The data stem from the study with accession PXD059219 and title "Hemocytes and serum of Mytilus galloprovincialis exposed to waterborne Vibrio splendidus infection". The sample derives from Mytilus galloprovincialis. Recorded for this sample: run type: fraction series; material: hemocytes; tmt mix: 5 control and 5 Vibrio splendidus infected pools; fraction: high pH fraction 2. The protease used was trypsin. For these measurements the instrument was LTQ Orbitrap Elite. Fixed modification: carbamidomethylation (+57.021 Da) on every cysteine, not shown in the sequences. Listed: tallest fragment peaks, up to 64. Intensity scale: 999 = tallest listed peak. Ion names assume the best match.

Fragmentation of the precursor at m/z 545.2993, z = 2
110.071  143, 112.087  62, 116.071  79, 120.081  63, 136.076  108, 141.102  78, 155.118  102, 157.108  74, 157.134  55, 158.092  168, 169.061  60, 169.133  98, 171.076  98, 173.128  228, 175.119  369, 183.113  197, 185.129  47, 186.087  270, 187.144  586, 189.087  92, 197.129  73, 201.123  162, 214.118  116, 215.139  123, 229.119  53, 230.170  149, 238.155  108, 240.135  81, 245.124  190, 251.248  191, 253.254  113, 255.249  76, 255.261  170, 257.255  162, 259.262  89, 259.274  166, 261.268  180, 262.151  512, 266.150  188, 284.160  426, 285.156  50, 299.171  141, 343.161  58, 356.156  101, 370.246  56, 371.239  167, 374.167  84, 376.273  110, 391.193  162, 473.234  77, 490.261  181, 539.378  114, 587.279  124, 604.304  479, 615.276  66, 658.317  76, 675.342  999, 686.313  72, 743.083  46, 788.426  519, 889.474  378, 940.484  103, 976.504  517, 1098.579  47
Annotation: 675.342 [y(6)], 187.144 [int. TL-CO], 788.426 [y(7)], 976.504 [y(9)], 262.151 [y(2)], 604.304 [y(5)], 284.160 [b(3)-H2O], 889.474 [y(8)], 175.119 [y(1)], 186.087 [int. AN], 173.128 [a(2)], 183.113 [b(2)-H2O], 245.124 [y(2)-NH3], 490.261 [y(4)], 158.092 [y(1)-NH3], 201.123 [b(2)], 391.193 [y(3)], 299.171 [int. LAN], 587.279 [y(5)-NH3], 215.139 [int. TL], 214.118 [int. NV], 171.076 [int. ST-H2O], 189.087 [int. ST], 374.167 [y(3)-NH3], 473.234 [y(4)-NH3], 658.317 [y(6)-NH3], 157.108 [y(1)-H2O], 197.129 [int. TL-H2O], 112.087 [immonium R-NH3], 343.161 [int. NVE], 157.134 [int. LA-CO], 229.119 [int. VE], 285.156 [int. ANV], 185.129 [int. LA]
Potential peptides: {"LSTLANVESR": "99%"}
Formula: C45H80N14O17
Calculated mass: 1088.5826 Da
Precursor error: +1.3 ppm
Share of listed intensity explained: 70%
Bond coverage: 9 of 9
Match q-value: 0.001
Protein match: U2-associated protein SR140 (MGAL_10B030996, A0A8B6BK12)
Position in protein: 157-166
Neutral mass: 1088.584 Da
Residues whose order the peaks leave open: none